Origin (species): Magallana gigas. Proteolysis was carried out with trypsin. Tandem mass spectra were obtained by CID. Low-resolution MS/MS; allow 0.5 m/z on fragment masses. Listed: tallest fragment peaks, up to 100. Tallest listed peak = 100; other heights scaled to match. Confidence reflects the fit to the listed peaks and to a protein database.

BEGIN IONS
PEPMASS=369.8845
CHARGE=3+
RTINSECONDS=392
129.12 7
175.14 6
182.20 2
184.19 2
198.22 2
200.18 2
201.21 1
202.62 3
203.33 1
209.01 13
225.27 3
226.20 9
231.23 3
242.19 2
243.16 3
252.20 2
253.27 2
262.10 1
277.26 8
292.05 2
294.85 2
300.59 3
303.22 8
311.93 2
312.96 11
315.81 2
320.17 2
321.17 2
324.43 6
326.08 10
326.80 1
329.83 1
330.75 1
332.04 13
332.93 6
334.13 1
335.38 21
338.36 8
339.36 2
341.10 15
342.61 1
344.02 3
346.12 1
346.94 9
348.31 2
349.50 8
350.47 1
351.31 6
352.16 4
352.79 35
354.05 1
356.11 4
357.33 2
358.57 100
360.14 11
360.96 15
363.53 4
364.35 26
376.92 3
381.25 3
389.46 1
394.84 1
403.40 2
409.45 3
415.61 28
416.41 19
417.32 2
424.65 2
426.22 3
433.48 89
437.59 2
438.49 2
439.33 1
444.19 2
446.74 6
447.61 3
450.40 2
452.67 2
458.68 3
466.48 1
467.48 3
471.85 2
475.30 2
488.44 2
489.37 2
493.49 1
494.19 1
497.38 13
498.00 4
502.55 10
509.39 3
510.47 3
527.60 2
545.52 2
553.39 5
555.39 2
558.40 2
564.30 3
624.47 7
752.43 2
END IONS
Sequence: NKLQAHLQR - 99%
Calculated monoisotopic mass: 1106.6309 Da; Precursor error: +0.7 ppm; Matched intensity: 34%; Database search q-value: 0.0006; Precursor neutral mass: 1106.632 Da
Ion assignments: 175.14 is y1; 209.01 is y5^3 or y3^2; 226.20 is b2-17; 243.16 is b2; 277.26 is y4^2; 303.22 is y2; 312.96 is y5^2; 332.04 is y8^3; 346.94 is b6^2; 364.35 is precursor-18^3; 376.92 is y6^2; 403.40 is b7^2; 433.48 is y7^2; 497.38 is y8^2; 553.39 is y4; 624.47 is y5